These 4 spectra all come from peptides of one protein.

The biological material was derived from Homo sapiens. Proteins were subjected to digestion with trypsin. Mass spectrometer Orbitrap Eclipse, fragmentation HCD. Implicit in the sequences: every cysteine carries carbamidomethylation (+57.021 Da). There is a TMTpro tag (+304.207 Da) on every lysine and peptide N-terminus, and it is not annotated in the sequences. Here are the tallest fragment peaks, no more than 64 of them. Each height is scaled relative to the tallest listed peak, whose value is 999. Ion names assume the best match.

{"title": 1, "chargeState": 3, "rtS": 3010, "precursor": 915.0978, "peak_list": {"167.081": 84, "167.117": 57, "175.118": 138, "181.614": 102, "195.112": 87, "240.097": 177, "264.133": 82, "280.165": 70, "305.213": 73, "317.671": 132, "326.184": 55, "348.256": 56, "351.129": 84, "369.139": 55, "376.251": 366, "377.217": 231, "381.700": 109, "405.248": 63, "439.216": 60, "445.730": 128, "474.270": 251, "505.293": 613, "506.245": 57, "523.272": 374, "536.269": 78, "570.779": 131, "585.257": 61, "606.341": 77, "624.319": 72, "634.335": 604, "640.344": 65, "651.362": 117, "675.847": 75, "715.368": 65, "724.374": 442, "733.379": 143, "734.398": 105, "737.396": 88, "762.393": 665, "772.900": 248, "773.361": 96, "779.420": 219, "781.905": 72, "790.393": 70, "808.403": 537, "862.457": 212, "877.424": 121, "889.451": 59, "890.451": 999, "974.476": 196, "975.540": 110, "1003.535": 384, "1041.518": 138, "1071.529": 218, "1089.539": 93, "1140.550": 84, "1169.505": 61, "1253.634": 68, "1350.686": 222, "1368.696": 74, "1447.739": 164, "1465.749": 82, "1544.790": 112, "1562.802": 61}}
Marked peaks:
175.12 → y1
523.27 → y4
624.32 → y5
808.40 → y7
1169.51 → y10
585.26 → y10^2
376.25 → b1
505.29 → b2
634.34 → b3
762.39 → b4
890.45 → b5
1003.54 → b6
506.25 → y4-17
790.39 → y7-18
877.42 → y8-98
439.22 → y8-98^2
974.48 → y9-98
1071.53 → y10-98
536.27 → y10-98^2
773.36 → y14-98^2
348.26 → a1
606.34 → a3
734.40 → a4
862.46 → a5
975.54 → a6
167.12 → int. PP-28
195.11 → int. PP
405.25 → int. LPPP
305.21 → tag ion
Assignment: AEEQQLPPPLS[Phospho]PPS[Phospho]PSTPNHR
How sure: 0.98

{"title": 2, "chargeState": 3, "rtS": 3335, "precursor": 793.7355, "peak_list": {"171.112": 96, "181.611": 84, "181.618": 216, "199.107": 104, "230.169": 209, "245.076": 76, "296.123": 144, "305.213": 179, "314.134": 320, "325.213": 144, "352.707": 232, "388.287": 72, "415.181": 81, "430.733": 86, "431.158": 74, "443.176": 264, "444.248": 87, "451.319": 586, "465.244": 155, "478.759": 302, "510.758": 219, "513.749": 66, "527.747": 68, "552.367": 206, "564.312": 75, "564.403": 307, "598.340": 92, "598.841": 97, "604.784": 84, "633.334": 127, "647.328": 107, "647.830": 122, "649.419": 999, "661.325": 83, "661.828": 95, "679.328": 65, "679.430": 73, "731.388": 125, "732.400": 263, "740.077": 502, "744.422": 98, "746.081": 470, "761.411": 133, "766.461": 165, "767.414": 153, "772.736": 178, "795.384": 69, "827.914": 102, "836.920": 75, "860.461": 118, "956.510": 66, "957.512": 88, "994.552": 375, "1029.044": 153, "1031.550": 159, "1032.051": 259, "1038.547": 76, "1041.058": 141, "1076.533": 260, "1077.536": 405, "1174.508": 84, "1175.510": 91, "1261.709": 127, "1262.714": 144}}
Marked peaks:
451.32 → y1
564.40 → y2
679.43 → y3
766.46 → y4
994.55 → y6
1261.71 → y9
795.38 → b4
731.39 → b4-64
510.76 → b6-98^2
305.21 → tag ion
1262.71 → y9 M+1
Assignment: M[Oxidation]EVDRS[Phospho]PGLPMSDLK
How sure: 0.90
Other possibilities: CVS[Phospho]VQTDPTDEIPTK via the M+1 peak (prob. 0.05)

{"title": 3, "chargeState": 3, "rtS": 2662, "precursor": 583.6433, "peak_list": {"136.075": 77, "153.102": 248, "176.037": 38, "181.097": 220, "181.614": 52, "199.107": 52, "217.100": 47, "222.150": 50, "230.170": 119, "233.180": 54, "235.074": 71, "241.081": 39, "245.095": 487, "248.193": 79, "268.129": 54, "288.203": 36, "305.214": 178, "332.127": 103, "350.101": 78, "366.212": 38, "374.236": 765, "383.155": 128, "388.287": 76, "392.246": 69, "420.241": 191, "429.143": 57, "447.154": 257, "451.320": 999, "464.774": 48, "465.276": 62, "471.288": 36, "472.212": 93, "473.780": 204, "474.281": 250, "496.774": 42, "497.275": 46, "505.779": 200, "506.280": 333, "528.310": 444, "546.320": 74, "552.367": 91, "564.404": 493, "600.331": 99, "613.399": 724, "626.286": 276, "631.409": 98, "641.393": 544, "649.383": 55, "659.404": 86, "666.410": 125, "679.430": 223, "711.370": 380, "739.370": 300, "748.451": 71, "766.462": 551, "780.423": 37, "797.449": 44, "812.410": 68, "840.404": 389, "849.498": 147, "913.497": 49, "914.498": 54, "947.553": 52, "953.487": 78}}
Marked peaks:
451.32 → y1
564.40 → y2
679.43 → y3
766.46 → y4
913.50 → y5
505.78 → y6^2
472.21 → b1
626.29 → b3
739.37 → b4
748.45 → y4-18
849.50 → y5-64
473.78 → y6-64^2
496.77 → y6-18^2
471.29 → b2-98
528.31 → b3-98
641.39 → b4-98
332.13 → int. PM[Oxidation]S
350.10 → int. M[Oxidation]SD
447.15 → int. PM[Oxidation]SD
305.21 → tag ion
497.28 → y6-18^2 M+1
914.50 → y5 M+1
Assignment: S[Phospho]PGLPM[Oxidation]SDLK
How sure: 0.99

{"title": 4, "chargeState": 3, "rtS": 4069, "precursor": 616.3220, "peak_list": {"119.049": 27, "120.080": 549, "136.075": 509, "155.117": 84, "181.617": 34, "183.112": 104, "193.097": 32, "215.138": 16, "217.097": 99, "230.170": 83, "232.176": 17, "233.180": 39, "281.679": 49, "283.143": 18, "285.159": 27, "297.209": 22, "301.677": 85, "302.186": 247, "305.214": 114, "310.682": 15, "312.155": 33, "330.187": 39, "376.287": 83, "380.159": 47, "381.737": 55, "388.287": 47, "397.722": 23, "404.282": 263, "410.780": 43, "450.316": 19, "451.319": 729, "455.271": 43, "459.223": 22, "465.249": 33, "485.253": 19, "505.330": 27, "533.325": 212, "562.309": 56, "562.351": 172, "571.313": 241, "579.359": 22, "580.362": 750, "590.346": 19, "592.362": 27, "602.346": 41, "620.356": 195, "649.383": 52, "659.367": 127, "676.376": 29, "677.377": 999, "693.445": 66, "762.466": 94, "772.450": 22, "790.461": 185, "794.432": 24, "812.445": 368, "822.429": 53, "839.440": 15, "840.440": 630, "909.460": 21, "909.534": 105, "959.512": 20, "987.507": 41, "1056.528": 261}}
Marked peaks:
451.32 → y1
580.36 → y2
693.45 → y3
404.28 → b1
533.33 → b2
620.36 → b3
677.38 → b4
840.44 → b5
987.51 → b6
562.35 → y2-18
281.68 → y2-18^2
762.47 → y4-98
381.74 → y4-98^2
909.53 → y5-98
455.27 → y5-98^2
602.35 → b3-18
659.37 → b4-18
822.43 → b5-18
1056.53 → b7-98
376.29 → a1
505.33 → a2
592.36 → a3
649.38 → a4
812.45 → a5
959.51 → a6
120.08 → immonium F
136.08 → immonium Y
305.21 → tag ion
Assignment: VESGYFS[Phospho]LEK
How sure: 0.99

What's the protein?
Myosin phosphatase Rho-interacting protein (MPRIP, Q6WCQ1).

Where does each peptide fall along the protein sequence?
VESGYFSLEK (263-272), AEEQQLPPPLSPPSPSTPNHR (279-299), MEVDRSPGLPMSDLK (614-628), SPGLPMSDLK (619-628).

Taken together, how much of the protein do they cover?
Together they cover 46 out of 1025 residues (4%).